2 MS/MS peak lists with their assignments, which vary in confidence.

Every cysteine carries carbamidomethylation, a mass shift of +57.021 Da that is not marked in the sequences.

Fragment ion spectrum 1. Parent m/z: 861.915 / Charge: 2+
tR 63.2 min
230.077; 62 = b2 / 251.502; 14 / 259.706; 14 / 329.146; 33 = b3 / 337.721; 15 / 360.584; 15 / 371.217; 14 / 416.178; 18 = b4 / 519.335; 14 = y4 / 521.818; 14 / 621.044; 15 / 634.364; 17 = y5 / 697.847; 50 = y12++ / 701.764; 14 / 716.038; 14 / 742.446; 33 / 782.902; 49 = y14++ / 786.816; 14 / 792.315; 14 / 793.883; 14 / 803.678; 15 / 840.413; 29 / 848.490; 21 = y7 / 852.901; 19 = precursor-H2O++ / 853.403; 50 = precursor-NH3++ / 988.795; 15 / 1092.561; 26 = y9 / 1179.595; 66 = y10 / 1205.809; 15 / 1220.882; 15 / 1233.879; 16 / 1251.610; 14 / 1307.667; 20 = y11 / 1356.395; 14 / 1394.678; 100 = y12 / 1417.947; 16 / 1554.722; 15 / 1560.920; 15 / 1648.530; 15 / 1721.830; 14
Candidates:
#1 [+43.0058]-DAVSQSDETIDMLKK | fair

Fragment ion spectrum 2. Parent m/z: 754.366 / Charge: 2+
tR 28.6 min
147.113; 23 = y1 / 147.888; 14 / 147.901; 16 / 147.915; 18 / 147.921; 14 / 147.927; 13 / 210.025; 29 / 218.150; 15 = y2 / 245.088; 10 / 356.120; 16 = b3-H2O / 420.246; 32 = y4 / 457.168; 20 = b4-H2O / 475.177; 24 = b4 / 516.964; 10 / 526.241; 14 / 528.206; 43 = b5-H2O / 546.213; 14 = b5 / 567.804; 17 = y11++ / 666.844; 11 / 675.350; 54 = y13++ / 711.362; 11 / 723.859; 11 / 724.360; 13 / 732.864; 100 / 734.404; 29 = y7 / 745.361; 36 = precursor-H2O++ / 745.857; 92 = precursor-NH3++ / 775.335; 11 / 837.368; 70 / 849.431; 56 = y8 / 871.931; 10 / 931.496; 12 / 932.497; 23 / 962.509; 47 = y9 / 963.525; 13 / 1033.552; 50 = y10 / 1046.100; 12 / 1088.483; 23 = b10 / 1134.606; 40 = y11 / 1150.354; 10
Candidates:
#1 [+43.0058]-DSQTAIDKADTTAK | fair

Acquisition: Taxonomy: Dehalococcoides mccartyi CBDB1. Proteins were digested with trypsin.